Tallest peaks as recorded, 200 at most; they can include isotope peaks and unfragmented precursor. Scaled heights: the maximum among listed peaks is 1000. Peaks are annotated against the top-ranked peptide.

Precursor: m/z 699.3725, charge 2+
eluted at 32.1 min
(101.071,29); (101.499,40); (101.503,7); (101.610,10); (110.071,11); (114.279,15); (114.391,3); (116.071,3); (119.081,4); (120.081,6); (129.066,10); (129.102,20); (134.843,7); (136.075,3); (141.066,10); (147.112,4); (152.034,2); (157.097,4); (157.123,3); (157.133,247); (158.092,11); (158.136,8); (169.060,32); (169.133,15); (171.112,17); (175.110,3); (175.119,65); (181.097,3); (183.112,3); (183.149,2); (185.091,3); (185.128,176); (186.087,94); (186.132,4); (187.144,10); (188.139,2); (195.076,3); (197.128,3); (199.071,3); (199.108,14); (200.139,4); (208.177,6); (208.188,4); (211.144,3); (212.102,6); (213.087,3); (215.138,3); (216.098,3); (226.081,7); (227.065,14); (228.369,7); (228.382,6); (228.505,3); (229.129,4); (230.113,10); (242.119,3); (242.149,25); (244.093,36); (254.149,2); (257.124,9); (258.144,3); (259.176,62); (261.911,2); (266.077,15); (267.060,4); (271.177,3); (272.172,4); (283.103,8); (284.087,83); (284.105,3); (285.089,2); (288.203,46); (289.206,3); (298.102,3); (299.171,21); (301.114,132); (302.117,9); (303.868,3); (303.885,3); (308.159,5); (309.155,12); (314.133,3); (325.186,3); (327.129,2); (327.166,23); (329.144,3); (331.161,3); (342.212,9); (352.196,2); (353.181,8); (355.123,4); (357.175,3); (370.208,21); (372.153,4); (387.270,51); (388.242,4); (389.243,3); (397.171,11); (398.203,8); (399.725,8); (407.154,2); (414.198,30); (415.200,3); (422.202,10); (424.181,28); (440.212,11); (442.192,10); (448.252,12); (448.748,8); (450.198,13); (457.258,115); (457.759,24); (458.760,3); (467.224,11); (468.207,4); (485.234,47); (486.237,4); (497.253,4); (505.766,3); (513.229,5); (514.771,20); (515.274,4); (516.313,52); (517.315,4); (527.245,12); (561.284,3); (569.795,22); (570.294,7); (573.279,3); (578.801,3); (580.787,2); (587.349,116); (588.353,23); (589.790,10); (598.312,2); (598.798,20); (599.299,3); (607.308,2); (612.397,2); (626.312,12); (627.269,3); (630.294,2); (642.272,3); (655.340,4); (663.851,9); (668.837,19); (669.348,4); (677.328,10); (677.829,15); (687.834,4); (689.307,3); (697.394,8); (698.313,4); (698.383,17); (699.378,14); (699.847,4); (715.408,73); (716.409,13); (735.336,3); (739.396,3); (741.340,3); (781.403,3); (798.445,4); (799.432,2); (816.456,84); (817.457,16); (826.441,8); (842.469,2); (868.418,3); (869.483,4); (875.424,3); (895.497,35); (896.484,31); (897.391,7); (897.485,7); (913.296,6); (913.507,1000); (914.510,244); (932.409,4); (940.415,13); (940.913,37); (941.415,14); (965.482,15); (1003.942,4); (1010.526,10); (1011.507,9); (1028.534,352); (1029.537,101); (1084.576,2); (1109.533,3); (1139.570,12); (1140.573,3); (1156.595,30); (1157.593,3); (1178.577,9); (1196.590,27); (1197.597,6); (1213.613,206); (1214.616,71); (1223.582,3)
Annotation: 175.119 y(1), 288.203 y(2), 387.270 y(3), 516.313 y(4), 587.349 y(5), 715.408 y(6), 816.456 y(7), 913.507 y(8), 457.258 y(8)++, 1028.534 y(9), 514.771 y(9)++, 1156.595 y(10), 578.801 y(10)++, 1213.613 y(11), 607.308 y(11)++, 663.851 y(12)++, 185.128 b(2), 242.149 b(3), 370.208 b(4), 485.234 b(5), 158.092 y(1)-NH3, 271.177 y(2)-NH3, 697.394 y(6)-H2O, 798.445 y(7)-H2O, 799.432 y(7)-NH3, 399.725 y(7)-H2O++, 895.497 y(8)-H2O, 896.484 y(8)-NH3, 448.252 y(8)-H2O++, 448.748 y(8)-NH3++, 1010.526 y(9)-H2O, 1011.507 y(9)-NH3, 505.766 y(9)-H2O++, 1139.570 y(10)-NH3, 569.795 y(10)-H2O++, 1196.590 y(11)-NH3, 598.312 y(11)-H2O++, 598.798 y(11)-NH3++, 655.340 y(12)-NH3++, 352.196 b(4)-H2O, 353.181 b(4)-NH3, 467.224 b(5)-H2O, 468.207 b(5)-NH3, 157.133 a(2), 342.212 a(4), 171.112 int(LG), 181.097 int(PT-H2O), 185.091 int(N(+0.98)P-CO), 186.087 int(GQ), 199.108 int(PT), 212.102 int(TQ-H2O), 213.087 int(N(+0.98)P), 216.098 int(QN(+0.98)-CO), 230.113 int(TQ), 244.093 int(QN(+0.98)), 299.171 int(LGQ), 301.114 int(GQN(+0.98)), 309.155 int(PTQ-H2O), 314.133 int(N(+0.98)PT), 327.166 int(PTQ), 329.144 int(QAE), 398.203 int(PTQA), 414.198 int(LGQN(+0.98)), 442.192 int(QN(+0.98)PT), 527.245 int(PTQAE), 626.312 int(PTQAEV), 101.071 imm Q, 158.136 a(2) isotope, 186.132 b(2) isotope, 289.206 y(2) isotope, 302.117 int(GQN(+0.98)) isotope, 415.200 int(LGQN(+0.98)) isotope, 457.759 y(8)++ isotope, 486.237 b(5) isotope, 515.274 y(9)++ isotope, 517.315 y(4) isotope, 570.294 y(10)-H2O++ isotope, 588.353 y(5) isotope, 599.299 y(11)-NH3++ isotope, 716.409 y(6) isotope, 817.457 y(7) isotope, 897.485 y(8)-NH3 isotope, 914.510 y(8) isotope, 1029.537 y(9) isotope, 1140.573 y(10)-NH3 isotope, 1157.593 y(10) isotope, 1197.597 y(11)-NH3 isotope, 1214.616 y(11) isotope
Peptide candidates: {"ALGQN(+0.98)PTQAEVLR": 0.99}
Mods: deamidation on N5; Bonds covered: 12 of 12; Protein: Myosin light chain 3 (MYL3, P08590); Residues: 82-94; Taxon: Homo sapiens; Stretches of unproven order: none

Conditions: Sample source (organism): Homo sapiens. Sample details: material: right atrium biopsy; clinical group: mitral valve regurgitation; fraction: 12. The protein sample was treated with trypsin for digestion. The spectra come from Q Exactive, and fragmentation was by HCD.